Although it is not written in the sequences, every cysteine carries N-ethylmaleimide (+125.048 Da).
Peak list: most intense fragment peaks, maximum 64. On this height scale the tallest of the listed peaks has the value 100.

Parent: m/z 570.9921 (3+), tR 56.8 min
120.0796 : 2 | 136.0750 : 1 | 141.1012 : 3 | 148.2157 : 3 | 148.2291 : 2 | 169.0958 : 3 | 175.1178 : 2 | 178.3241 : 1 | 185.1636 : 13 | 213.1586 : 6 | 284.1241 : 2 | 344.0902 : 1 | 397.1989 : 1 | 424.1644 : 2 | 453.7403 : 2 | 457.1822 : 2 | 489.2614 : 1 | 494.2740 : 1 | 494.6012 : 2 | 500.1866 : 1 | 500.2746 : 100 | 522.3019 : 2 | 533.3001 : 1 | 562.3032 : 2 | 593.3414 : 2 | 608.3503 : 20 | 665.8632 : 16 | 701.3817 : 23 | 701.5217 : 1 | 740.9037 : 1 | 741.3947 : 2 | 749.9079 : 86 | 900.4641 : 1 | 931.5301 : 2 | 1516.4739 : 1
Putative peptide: IVPADQRPQLAFISR
How sure: very high
Close rivals: n/a
Mods: none
Chemical formula: C77H127N23O21
Mass error: -1.9 ppm
Share of listed intensity explained: 92%
Organism: Rhodotorula toruloides
Precursor neutral mass: 1709.954 Da
Annotated peaks: 120.0796 Imm-F; 141.1012 internal PA-CO; 169.0958 internal PA; 175.1178 y(1); 185.1636 a(2); 213.1586 b(2); 284.1241 internal PAD; 494.2740 b(9)-H2O 2+; 500.2746 y(13) 3+; 522.3019 y(4); 533.3001 y(14) 3+; 593.3414 y(5); 608.3503 y(10) 2+; 665.8632 y(11) 2+; 701.3817 y(12) 2+; 740.9037 y(13)-H2O 2+; 741.3947 y(13)-NH3 2+; 749.9079 y(13) 2+; 931.5301 y(8)

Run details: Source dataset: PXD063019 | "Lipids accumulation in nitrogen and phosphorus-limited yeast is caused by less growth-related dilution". Organisms in this study: Yarrowia lipolytica and Rhodotorula toruloides. Conditions of this sample: strain: IFO0880; material: cells; method: label-free data-dependent acquisition, Orbitrap Fusion Lumos. Proteins were digested with trypsin. The experiment used HCD for fragmentation.